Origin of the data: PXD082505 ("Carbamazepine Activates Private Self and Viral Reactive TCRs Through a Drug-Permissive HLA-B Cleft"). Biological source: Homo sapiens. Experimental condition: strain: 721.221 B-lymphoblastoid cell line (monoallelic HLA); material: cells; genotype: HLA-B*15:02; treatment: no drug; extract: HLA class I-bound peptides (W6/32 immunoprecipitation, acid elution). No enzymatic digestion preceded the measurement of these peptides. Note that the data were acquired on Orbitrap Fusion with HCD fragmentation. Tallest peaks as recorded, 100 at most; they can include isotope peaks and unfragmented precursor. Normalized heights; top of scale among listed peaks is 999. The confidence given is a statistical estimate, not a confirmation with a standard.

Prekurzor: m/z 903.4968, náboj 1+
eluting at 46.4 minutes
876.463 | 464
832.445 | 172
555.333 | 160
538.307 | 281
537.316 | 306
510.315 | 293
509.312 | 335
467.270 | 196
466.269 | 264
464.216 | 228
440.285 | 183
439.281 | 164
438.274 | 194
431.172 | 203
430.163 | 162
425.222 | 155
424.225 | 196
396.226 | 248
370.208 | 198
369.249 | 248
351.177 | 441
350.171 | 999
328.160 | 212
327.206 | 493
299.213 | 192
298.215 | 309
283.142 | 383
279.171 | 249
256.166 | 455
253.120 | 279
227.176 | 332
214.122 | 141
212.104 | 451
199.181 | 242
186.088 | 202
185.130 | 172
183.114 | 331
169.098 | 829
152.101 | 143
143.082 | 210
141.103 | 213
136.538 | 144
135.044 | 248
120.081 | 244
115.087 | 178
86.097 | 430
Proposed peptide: ILAAANPAY
Probability correct: 0.99
Runners-up: none close
PTMs: none
Molecular formula: C42H66N10O12
Calculated monoisotopic mass: 902.4862 Da
Error: +3.7 ppm
Protein: DNA replication licensing factor MCM7 (MCM7, P33993)
Residues: 484-492
Protein's organism: Homo sapiens
Assignments:
* 86.097 = Imm-L/I
* 199.181 = a2
* 214.122 = internal AAA
* 227.176 = b2
* 253.120 = y2
* 256.166 = internal LAA
* 283.142 = internal ANP
* 298.215 = b3
* 327.206 = internal LAAA
* 328.160 = internal AAAN
* 350.171 = y3
* 351.177 = y3 iso1
* 369.249 = b4
* 440.285 = b5
* 464.216 = y4